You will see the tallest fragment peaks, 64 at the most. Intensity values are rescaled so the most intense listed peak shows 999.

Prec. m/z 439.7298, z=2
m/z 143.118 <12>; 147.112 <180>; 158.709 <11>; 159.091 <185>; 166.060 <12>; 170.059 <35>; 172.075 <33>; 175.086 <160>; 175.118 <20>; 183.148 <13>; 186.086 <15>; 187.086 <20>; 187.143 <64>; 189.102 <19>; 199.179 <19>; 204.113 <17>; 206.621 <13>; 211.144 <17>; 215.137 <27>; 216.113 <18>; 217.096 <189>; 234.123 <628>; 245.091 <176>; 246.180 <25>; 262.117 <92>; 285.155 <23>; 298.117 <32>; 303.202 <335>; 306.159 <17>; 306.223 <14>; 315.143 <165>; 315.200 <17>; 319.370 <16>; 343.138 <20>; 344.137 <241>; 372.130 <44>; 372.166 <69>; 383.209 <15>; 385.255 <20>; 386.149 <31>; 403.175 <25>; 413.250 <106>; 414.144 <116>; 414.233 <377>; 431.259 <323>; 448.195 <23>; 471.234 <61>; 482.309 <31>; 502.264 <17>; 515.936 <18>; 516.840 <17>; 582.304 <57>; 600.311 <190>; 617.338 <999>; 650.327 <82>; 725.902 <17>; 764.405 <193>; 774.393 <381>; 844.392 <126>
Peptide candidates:
* NFWQGVK - high
PTMs: none
Molecular formula: C42H59N11O10
Monoisotopic mass: 877.4446 Da
Precursor mass error: +0.5 ppm
Backbone bonds with an ion: 6 of 6
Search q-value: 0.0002
Species: Homo sapiens
Neutral mass: 877.445 Da
Residues the ladder does not order: none
Matched peaks:
ion	m/z
y1	147.112
y2	246.180
y3	303.202
y4	431.259
y5	617.338
y6	764.405
b2	262.117
b3	448.195
y4-H2O	413.250
y4-NH3	414.233
y5-NH3	600.311
b2-NH3	245.091
a2	234.123
internal-QG	186.086
internal-QGV	285.155
internal-WQ	315.143
internal-WQG	372.166
internal-WQGV	471.234
immonium W	159.091

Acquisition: The sample comes from Homo sapiens. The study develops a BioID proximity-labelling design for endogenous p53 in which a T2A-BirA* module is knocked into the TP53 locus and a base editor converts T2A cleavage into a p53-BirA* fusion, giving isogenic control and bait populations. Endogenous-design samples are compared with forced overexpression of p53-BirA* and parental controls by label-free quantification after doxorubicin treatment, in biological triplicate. The sample: strain: HCT116; material: cells; treatment: doxorubicin and biotin; dose: doxorubicin 1 µM; biotin 50 µM; time: 24 h; medium: McCoy's 5A with dialyzed FBS; extract: streptavidin enrichment of biotinylated proteins. The enzyme used for digestion was trypsin. Data were collected on Q Exactive. Note that fragments of known charge are reported as if singly charged.